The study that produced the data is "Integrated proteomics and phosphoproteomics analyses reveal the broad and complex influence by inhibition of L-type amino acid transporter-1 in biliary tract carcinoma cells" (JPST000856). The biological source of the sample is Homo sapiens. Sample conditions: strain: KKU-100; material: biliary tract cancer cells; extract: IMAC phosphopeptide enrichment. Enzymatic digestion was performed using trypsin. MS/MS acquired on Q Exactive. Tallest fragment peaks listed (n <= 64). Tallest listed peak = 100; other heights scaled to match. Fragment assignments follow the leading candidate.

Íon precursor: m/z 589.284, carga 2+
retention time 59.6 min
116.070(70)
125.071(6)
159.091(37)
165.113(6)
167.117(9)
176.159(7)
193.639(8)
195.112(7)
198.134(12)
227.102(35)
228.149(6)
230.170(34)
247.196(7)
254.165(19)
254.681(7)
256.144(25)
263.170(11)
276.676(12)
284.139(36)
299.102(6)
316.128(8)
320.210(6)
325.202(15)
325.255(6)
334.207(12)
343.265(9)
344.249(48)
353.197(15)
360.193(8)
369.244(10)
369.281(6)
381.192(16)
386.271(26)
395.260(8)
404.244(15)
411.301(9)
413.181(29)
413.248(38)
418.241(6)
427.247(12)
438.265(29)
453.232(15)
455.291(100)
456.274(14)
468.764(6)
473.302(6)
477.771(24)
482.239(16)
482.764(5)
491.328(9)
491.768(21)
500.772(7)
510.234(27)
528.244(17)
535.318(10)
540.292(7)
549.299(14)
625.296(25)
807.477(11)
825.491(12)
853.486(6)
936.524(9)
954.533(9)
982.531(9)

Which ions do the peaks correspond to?
116.07 (y1), 159.09 (imm W), 227.10 (y2-H2O), 230.17 (cleaved tag), 325.20 (b4-H3PO4^2+), 381.19 (internal PPW), 386.27 (b1), 413.18 (y3-H2O), 418.24 (b5-H3PO4^2+), 455.29 (b2-H3PO4), 482.76 (b6-H3PO4^2+), 510.23 (y4-H2O), 528.24 (y4), 540.29 (precursor-H3PO4^2+), 625.30 (y5)

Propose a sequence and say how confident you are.
[TMT6plex]-RS[Phospho]PPWEP
ID confidence: secure, 99%

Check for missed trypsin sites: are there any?
1; cleavage was missed after R1.